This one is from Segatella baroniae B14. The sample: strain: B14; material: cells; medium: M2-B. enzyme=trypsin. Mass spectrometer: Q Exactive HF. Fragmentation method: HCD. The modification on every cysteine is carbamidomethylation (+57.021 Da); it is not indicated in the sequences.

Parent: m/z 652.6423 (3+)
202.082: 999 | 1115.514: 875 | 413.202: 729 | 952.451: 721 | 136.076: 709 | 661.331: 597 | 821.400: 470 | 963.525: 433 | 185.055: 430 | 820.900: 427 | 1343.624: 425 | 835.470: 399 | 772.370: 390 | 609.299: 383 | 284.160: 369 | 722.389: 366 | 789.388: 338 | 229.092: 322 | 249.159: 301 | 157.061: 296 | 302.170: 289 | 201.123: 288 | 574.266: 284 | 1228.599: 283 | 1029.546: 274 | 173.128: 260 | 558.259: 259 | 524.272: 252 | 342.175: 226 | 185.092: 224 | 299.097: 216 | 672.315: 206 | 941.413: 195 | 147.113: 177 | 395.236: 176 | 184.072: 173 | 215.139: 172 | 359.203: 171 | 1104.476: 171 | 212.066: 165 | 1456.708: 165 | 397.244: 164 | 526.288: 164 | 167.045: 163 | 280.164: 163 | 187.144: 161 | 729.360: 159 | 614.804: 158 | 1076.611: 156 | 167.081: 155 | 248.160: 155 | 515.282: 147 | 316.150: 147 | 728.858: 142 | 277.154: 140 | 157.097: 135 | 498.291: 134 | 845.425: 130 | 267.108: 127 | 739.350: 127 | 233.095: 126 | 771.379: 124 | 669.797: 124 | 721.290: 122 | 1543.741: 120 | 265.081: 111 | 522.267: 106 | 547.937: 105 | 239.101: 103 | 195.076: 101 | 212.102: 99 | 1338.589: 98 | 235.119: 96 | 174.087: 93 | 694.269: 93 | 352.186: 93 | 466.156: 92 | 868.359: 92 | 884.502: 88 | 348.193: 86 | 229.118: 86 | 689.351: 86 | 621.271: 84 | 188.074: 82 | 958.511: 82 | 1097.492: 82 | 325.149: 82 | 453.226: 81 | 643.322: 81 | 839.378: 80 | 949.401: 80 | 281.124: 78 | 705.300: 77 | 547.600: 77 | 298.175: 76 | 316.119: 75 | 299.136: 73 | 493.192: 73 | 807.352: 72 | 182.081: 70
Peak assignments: 136.076 = imm. Y, 147.113 = y1, 157.097 = int. PS-CO, 167.081 = int. PS-H2O, 173.128 = int. SL-CO, 174.087 = a2, 184.072 = b2-H2O, 185.055 = b2-NH3, 185.092 = int. PS, 201.123 = int. SL, 202.082 = b2, 212.102 = int. NP, 229.092 = int. NN, 229.118 = int. LD, 248.160 = y2, 249.159 = int. IY-CO, 267.108 = int. HE, 277.154 = int. IY, 280.164 = int. PSL-H2O, 281.124 = int. NPS-H2O, 298.175 = int. PSL, 299.097 = b3-NH3, 299.136 = int. NPS, 316.150 = int. SLD, 413.202 = int. PSLD, 524.272 = y4, 526.288 = int. PSLDI, 547.600 = y13+++, 547.937 = y13+++ iso1, 558.259 = y8++, 614.804 = y9++, 643.322 = y5-H2O, 661.331 = y5, 672.315 = y10++, 689.351 = int. PSLDIY, 728.858 = y11++, 729.360 = y11++ iso1, 771.379 = y6-H2O, 772.370 = y12++, 789.388 = y6, 820.900 = y13++, 821.400 = y13++ iso1, 952.451 = y7, 1115.514 = y8, 1228.599 = y9, 1343.624 = y10, 1456.708 = y11, 1543.741 = y12
Likeliest peptide: SNNPSLDIYYQHEFTK, 99%
Modifications: none
Molecular formula: C88H126N22O29
Matched intensity: 62%
Source protein: Uncharacterized protein (PBR_0808, D8E0I3)
Species: Segatella baroniae
Measured neutral mass: 1954.905 Da
Residues whose order the peaks leave open: S1-N2, E13-F14
Probable second peptide in the scan: MEQDLPHYSDANFTMR, charge 3, m/z 652.28; its peaks: 739.350 = y6, 941.413 = y8, 1104.476 = y9, 1338.589 = y11